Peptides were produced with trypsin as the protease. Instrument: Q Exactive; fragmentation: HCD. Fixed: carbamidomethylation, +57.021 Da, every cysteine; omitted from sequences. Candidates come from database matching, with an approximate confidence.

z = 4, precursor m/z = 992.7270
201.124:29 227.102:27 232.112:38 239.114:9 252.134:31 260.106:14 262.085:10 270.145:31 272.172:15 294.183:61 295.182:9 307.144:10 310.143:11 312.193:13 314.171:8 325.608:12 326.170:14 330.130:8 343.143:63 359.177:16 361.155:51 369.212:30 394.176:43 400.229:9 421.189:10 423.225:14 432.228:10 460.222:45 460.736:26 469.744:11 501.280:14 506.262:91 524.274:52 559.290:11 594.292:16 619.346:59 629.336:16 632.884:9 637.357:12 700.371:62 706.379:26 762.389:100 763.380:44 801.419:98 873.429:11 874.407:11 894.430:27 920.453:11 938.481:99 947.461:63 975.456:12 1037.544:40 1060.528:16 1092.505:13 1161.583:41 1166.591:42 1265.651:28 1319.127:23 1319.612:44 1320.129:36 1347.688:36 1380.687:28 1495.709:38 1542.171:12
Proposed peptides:
- VTCVVVDISKDDPEVQFSWFVDDVEVHTAQTQPR + a sodium ion in place of a proton (+21.982 Da) (site open) - 0.90
Fragment assignments:
- 272.172: y2
- 400.229: y3
- 501.280: y4
- 629.336: y5
- 700.371: y6
- 801.419: y7
- 938.481: y8
- 469.744: y8²⁺
- 1037.544: y9
- 1166.591: y10
- 1265.651: y11
- 1380.687: y12
- 975.456: y16²⁺
- 1092.505: y18²⁺
- 1319.127: y22²⁺
- 201.124: b2
- 361.155: b3
- 460.222: b4
- 559.290: b5
- 460.736: y8-H2O²⁺
- 343.143: b3-H2O
- 432.228: a4
- 314.171: internal VVD
- 326.170: internal PEV
- 359.177: internal CVV
- 421.189: internal FSW